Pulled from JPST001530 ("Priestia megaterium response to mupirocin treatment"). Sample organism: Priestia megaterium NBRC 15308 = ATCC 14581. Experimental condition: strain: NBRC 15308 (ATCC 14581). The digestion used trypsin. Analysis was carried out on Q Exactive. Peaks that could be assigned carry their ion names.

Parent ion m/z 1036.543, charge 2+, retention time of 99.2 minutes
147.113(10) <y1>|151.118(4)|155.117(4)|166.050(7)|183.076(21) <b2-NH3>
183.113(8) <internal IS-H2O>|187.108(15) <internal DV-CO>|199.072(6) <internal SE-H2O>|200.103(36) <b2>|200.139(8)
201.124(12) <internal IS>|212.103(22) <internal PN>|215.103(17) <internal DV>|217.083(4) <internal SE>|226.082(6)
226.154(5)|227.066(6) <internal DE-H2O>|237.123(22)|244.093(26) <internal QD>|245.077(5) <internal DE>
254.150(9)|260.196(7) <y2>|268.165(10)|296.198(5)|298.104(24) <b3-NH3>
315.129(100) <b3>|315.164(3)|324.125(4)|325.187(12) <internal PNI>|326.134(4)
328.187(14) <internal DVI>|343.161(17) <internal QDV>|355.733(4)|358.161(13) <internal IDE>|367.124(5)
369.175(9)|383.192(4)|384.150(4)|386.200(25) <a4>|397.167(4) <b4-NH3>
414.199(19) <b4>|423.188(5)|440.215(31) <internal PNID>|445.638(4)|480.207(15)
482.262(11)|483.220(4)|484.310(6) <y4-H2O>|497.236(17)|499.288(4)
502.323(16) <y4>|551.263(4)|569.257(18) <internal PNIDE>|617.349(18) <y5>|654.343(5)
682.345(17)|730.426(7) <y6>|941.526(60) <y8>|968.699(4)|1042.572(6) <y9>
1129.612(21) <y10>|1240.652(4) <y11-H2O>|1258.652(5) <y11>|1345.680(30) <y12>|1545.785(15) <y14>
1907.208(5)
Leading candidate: AQDVISLSESTPNIDELLK [confident]
Formula: C89H150N22O34
Share of listed intensity explained: 76%
Species: Priestia megaterium
Precursor neutral mass: 2071.071 Da
Residues whose order the peaks leave open: A1-Q2, S6-L7, P12-N13, E16-L17